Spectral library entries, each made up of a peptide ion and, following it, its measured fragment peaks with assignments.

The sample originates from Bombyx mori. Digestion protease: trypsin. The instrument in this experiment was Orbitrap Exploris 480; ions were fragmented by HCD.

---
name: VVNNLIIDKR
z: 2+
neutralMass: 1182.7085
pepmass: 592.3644
ions:
- [173.130, 100]
- [855.475, 60]
- [171.151, 59, "a2"]
- [303.216, 56, "y2"]
- [617.367, 47]
- [754.426, 47]
- [985.586, 45, "y8"]
- [983.535, 42]
- [644.414, 38, "y5"]
- [504.282, 33]
- [175.120, 32, "y1"]
- [201.124, 23]
- [199.146, 23, "b2"]
- [483.759, 21]
- [757.500, 18, "y6"]
- [531.330, 17, "y4"]
- [483.266, 16]
- [229.095, 16]
- [377.716, 16]
- [968.558, 15, "y8-NH3"]
- [871.540, 15, "y7"]
- [966.514, 14]
- [375.237, 14]
- [329.185, 10]
- [136.077, 10]
- [342.179, 9, "internal NNL"]
- [428.241, 9]
- [212.105, 8]
- [262.153, 7]
- [965.528, 7]
- [313.188, 6, "b3"]
- [239.116, 6]
- [350.150, 6]
- [967.501, 6]
- [540.316, 6, "b5"]
- [492.275, 6]
- [493.294, 6, "y8 2+"]
- [427.233, 5, "b4"]
- [418.246, 5, "y3"]
- [185.094, 5]
- [474.753, 5]
- [129.103, 5]
- [214.121, 5]
- [539.296, 5]
- [201.100, 5]
- [837.469, 5]
- [567.289, 5]
- [542.833, 5, "y9 2+"]
- [583.328, 5]
- [328.165, 5, "internal VNN"]
- [548.813, 4]
- [441.252, 4, "internal VNNL"]
- [854.520, 4, "y7-NH3"]
- [230.116, 4]
- [838.452, 4]
- [242.153, 4]
- [212.068, 4]
- [251.151, 4]
- [680.380, 3]
- [213.088, 3]
- [549.289, 3]
- [128.108, 3]
- [202.122, 3]
- [809.428, 3]
Confidence in the match: 0.99